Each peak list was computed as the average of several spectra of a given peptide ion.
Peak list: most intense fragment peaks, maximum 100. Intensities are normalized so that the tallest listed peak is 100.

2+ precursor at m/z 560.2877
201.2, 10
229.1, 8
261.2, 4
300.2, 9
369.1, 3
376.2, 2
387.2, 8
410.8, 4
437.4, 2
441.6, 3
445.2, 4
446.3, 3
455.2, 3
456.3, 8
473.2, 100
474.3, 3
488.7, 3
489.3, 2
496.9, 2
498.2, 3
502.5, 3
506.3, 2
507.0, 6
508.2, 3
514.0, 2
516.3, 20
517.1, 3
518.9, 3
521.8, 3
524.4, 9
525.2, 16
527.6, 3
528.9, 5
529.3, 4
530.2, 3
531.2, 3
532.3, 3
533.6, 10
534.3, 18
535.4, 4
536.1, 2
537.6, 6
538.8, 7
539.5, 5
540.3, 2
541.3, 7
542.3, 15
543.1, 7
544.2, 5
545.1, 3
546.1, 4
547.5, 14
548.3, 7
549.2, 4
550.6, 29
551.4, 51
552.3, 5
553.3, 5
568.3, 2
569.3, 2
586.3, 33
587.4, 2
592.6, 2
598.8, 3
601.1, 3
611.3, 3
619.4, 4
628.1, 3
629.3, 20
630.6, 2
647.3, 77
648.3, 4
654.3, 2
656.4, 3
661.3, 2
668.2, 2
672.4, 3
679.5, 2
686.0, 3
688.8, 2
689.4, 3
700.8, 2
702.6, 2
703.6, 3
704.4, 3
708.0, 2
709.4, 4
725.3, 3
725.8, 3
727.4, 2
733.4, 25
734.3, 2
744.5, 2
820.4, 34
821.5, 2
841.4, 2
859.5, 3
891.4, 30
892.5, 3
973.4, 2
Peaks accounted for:
* 261.2 = y_2
* 376.2 = y_3
* 473.2 = y_4
* 586.3 = y_5
* 733.4 = y_6
* 820.4 = y_7
* 891.4 = y_8
* 229.1 = b_2
* 300.2 = b_3
* 387.2 = b_4
* 534.3 = b_5
* 647.3 = b_6
* 859.5 = b_8
* 973.4 = b_9
* 455.2 = y_4-H2O
* 568.3 = y_5-H2O
* 369.1 = b_4-H2O
* 516.3 = b_5-H2O
* 629.3 = b_6-H2O
* 841.4 = b_8-H2O
* 201.2 = a_2
* 551.4 = precursor-H2O++
* 474.3 = y_4 iso1
* 535.4 = b_5 iso1
* 587.4 = y_5 iso1
* 648.3 = b_6 iso1
* 734.3 = y_6 iso1
* 821.5 = y_7 iso1
* 892.5 = y_8 iso1
Top hit: DLASFIPDNK
Estimated confidence: 99%
Other possibilities: none in contention
Share of listed intensity explained: 61% | Cleavages seen: 8 of 9 | From protein: 26S proteasome regulatory subunit rpn7 (rpn7, Q10335) | Location: 336-345 | Taxon: Schizosaccharomyces pombe | Order taken from the database: D1-L2

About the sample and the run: Organism of origin: Schizosaccharomyces pombe. The data were collected using CID fragmentation. Fragment m/z values are accurate only to about 0.5.